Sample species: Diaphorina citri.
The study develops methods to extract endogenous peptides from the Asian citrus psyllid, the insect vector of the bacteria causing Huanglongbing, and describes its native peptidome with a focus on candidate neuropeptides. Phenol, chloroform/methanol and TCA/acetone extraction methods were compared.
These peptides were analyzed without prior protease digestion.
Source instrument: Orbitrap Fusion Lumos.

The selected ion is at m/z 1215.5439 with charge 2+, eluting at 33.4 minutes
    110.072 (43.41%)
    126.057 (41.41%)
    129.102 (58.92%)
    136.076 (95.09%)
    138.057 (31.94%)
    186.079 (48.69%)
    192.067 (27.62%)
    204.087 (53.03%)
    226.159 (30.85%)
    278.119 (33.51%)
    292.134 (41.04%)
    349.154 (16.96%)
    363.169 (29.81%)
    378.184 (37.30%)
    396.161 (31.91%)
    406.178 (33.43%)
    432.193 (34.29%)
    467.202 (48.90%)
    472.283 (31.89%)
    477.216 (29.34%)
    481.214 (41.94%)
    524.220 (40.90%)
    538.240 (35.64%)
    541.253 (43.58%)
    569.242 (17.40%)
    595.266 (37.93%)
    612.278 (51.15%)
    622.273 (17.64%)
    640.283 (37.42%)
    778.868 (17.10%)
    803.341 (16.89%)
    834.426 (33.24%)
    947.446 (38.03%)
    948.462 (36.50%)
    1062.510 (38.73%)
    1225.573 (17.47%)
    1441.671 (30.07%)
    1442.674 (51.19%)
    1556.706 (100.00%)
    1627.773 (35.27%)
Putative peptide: GGYAGYAYAPYAYGGPKYYGSHP, probability 0.90
Mods: none
Calculated mass: 2429.0753 Da
Protein match: Cuticle protein 12.5-like (LOC103520723, A0A3Q0JK44)
Location: 137-159
Taxon: Diaphorina citri
Neutral mass: 2429.073 Da
Explained peaks: {"110.072": "imm. H", "136.076": "imm. Y", "278.119": "b3", "292.134": "int GYA", "349.154": "b4", "363.169": "int AGYA", "378.184": "a5", "406.178": "b5", "569.242": "b6", "622.273": "b7-H2O", "640.283": "b7", "778.868": "y14++", "803.341": "b8", "948.462": "y8", "1062.510": "y10", "1225.573": "y11", "1441.671": "y13-H2O", "1442.674": "y13-NH3", "1556.706": "y14", "1627.773": "y15"}